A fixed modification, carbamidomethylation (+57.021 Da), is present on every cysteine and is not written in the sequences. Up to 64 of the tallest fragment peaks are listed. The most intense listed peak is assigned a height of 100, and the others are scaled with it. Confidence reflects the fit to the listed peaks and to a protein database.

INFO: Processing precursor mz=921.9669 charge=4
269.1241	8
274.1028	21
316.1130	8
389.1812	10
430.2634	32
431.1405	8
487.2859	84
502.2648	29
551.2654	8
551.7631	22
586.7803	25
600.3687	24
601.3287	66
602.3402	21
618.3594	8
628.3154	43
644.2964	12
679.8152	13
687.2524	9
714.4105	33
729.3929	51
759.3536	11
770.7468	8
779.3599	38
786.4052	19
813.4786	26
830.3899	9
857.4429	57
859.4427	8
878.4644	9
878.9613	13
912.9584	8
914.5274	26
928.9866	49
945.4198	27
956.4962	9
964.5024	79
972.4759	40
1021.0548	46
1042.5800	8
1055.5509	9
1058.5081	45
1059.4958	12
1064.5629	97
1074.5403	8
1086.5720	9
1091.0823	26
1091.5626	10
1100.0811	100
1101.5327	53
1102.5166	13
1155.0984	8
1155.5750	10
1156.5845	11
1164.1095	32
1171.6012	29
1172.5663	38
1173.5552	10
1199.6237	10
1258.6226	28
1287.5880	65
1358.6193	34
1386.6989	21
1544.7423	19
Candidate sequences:
1. LPYQVQQDEADAQASLATIRADEEQTVNIGPSVK (confidence 85%)
2. PLYQVQQDEADAQASLATIRADEEQTVNIGPSVK (confidence 10%)
Molecular formula: C157H254N44O58
Calculated mass: 3683.8279 Da
Matched intensity: 68%
Bonds covered: 22 of 33
Source protein: NH(3)-dependent NAD(+) synthetase (nadE, Q9HUP3)
Location: 87-120
Protein's organism: Pseudomonas aeruginosa
Neutral mass: 3683.838 Da
Stretches of unproven order: L1-Q4, I19-E24, P31-K34
Interpreted peaks (first sequence): 316.1130 (int(DEA)) | 389.1812 (int(PYQ)) | 430.2634 (y4) | 431.1405 (int(DEAD)) | 487.2859 (y5) | 502.2648 (b4) | 600.3687 (y6) | 601.3287 (b5) | 714.4105 (y7) | 729.3929 (b6) | 813.4786 (y8) | 857.4429 (b7) | 878.4644 (y16++) | 878.9613 (y16++ 13C) | 914.5274 (y9) | 928.9866 (y17++) | 964.5024 (y18++) | 972.4759 (b8) | 1021.0548 (y19++) | 1042.5800 (y10) | 1055.5509 (y20-H2O++) | 1064.5629 (y20++) | 1091.0823 (y21-H2O++) | 1100.0811 (y21++) | 1101.5327 (b9) | 1155.0984 (y22-H2O++) | 1164.1095 (y22++) | 1172.5663 (b10) | 1199.6237 (y23++) | 1287.5880 (b11) | 1358.6193 (b12)

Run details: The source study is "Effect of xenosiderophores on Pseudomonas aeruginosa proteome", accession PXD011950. Sample organism: Pseudomonas aeruginosa PAO1. The digesting enzyme was trypsin. Acquisition instrument: Q Exactive.